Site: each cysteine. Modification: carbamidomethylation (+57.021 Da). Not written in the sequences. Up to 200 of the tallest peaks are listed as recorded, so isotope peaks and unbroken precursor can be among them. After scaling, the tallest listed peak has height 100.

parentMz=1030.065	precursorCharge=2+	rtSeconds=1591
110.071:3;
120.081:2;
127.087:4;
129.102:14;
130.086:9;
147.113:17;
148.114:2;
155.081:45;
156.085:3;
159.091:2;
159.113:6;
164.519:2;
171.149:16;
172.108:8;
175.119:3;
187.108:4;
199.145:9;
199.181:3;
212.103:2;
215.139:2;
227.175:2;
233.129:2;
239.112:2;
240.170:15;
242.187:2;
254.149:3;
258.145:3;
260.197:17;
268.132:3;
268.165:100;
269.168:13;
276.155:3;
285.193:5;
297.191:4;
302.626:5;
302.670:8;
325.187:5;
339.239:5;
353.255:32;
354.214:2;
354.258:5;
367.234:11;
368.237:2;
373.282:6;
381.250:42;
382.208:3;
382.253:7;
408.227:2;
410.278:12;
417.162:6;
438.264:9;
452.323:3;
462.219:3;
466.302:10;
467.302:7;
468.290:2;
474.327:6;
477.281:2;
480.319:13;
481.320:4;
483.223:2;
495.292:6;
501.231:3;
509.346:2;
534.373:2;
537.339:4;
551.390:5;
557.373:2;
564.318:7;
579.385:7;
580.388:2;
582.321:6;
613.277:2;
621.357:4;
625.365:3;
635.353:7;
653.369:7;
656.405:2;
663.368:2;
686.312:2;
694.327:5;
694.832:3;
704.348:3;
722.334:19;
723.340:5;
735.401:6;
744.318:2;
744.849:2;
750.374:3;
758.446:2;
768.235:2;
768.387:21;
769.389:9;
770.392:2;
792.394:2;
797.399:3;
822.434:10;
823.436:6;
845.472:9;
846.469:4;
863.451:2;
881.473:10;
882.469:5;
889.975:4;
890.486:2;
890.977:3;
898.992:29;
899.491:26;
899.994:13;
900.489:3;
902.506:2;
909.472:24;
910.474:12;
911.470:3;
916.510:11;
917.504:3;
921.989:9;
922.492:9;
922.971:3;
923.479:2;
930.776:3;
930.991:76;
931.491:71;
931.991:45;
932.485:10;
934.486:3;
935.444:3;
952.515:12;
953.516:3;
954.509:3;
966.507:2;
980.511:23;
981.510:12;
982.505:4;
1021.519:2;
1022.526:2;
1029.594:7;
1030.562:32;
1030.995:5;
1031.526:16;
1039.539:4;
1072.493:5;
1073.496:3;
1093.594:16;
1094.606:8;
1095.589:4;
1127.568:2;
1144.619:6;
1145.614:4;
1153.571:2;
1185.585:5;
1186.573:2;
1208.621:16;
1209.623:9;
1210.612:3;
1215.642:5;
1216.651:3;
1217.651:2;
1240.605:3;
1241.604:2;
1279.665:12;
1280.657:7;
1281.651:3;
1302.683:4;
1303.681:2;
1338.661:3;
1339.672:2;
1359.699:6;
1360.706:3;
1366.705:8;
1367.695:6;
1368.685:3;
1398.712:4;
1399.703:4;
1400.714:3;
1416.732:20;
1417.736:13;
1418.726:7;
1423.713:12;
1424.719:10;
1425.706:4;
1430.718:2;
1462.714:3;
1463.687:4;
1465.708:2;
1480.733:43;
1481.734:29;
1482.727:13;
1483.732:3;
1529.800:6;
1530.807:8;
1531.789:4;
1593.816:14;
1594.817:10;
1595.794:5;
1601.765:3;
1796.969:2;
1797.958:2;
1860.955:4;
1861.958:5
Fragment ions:
y1: 147.113
y2: 260.197
y3: 373.282
y4: 474.327
y5: 621.357
y6: 735.401
y7: 822.434
y8: 909.472
y9: 980.511
y10: 1093.594
y11: 1208.621
y12: 1279.665
y13: 1366.705
y14: 1423.713
y15: 1480.733
y16: 1593.816
y19: 1860.955
y19^2: 930.991
b2: 199.145
b5: 466.302
b6: 579.385
y1-18: 129.102
y1-17: 130.086
y2-18: 242.187
y7-64: 758.446
y8-64: 845.472
y9-64: 916.510
y10-64: 1029.594
y11-64: 1144.619
y13-64: 1302.683
y15-64: 1416.732
y15-18: 1462.714
y15-17: 1463.687
y19-64: 1796.969
y19-64^2: 898.992
y19-18^2: 921.989
a2: 171.149
a6: 551.390
int. VPG: 254.149
int. PGL: 268.165
int. VPGL: 367.234
int. PGLL: 381.250
int. PGLLGG: 495.292
y1 iso1: 148.114
int. PGL iso1: 269.168
int. VPGL iso1: 368.237
int. PGLL iso1: 382.253
b6 iso1: 580.388
y7 iso1: 823.436
y8-64 iso1: 846.469
y19-64^2 iso1: 899.491
y19-64^2 iso2: 899.994
y19-64^2 iso3: 900.489
y8 iso1: 910.474
y8 iso2: 911.470
y19-18^2 iso1: 922.492
y19^2 iso1: 931.491
y19^2 iso2: 931.991
y19^2 iso3: 932.485
y9 iso1: 981.510
y9 iso2: 982.505
y10 iso1: 1094.606
y11-64 iso1: 1145.614
y11 iso1: 1209.623
y12 iso1: 1280.657
y12 iso2: 1281.651
y13-64 iso1: 1303.681
y15-64 iso1: 1417.736
y14 iso1: 1424.719
y15 iso1: 1481.734
y15 iso2: 1482.727
y15 iso3: 1483.732
y16 iso1: 1594.817
y19-64 iso1: 1797.958
y19 iso1: 1861.958
Best hit: VVPGLLGGSADLASSNM[+15.9949]TLLK, 0.99
Calculated monoisotopic mass: 2058.1031 Da
Bonds covered: 17 of 20
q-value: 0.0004
From protein: transketolase (LOC100837200, I1H1V5)
Residues: 448-468
Protein's organism: Brachypodium distachyon
Residues the ladder does not order: P3-L5

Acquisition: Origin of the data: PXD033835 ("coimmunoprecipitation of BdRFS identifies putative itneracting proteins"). The sample under study is from Brachypodium distachyon. Sample details: material: leaf; health: healthy; extract: co-immunoprecipitation eluate, in-gel trypsin digest. Protease for the digest: trypsin. Fragmentation was carried out by HCD, with Q Exactive HF as the instrument.